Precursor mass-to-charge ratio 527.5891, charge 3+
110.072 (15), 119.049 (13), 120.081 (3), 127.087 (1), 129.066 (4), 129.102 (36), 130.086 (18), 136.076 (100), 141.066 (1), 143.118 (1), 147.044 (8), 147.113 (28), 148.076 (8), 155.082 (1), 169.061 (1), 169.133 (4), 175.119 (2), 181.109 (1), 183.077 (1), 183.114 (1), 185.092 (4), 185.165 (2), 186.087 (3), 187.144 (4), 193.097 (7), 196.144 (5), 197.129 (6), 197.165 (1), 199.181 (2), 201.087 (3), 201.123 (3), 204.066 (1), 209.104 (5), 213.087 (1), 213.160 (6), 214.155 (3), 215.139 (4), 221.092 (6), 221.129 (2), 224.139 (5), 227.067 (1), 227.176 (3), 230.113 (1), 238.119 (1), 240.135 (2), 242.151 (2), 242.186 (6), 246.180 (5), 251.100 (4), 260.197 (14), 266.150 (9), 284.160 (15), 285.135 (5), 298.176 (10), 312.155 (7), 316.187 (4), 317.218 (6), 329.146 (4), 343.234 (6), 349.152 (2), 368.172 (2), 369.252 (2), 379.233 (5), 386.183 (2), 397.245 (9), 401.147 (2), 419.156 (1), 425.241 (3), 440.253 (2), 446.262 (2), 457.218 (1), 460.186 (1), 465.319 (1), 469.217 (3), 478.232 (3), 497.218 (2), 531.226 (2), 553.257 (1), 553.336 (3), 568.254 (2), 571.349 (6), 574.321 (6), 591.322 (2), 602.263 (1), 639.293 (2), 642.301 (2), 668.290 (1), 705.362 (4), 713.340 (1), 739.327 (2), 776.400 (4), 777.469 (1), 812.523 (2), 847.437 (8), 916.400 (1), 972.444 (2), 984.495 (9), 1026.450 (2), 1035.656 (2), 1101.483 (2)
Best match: YGQTFHAAMGAEAVK
Reliability: 99%
Mods: none; Formula: C70H105N19O21S; Precursor error: +0.1 ppm; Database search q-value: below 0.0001; Source protein: DNA-directed RNA polymerase subunit beta' (rpoC, A0A0B6AHY8); Location: 162-176; Neutral mass: 1579.745 Da; Order not fixed by the main ion series: Y1-G2, T4-F5, G10-A11
Peak annotations: immonium Y (136.076) | y1-18 (129.102) | y1 (147.113) | y1-17 (130.086) | immonium H (110.072) | y10 (984.495) | y9 (847.437) | a2 (193.097) | b2 (221.092) | y6 (574.321) | y3 (317.218) | internal-FH (285.135) | y2 (246.180) | internal-HA (209.104) | y8 (776.400) | internal-GAEA (329.146) | internal-GA (129.066) | y7 (705.362) | internal-AE (201.087) | immonium F (120.081) | internal-GQ (186.087) | b3 (349.152) | internal-TFH-18 (368.172) | b11^2 (568.254) | internal-TFH (386.183) | y4 (446.262) | b13^2 (668.290) | internal-HA-28 (181.109) | internal-AE-18 (183.077) | internal-TFHA (457.218) | internal-QT (230.113)

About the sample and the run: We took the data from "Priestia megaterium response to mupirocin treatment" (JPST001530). The sample was prepared from Priestia megaterium NBRC 15308 = ATCC 14581. Proteomic analysis of Priestia megaterium cells on a Q Exactive mass spectrometer. The sample: strain: NBRC 15308 (ATCC 14581). The protease here was trypsin. Data acquired on Q Exactive.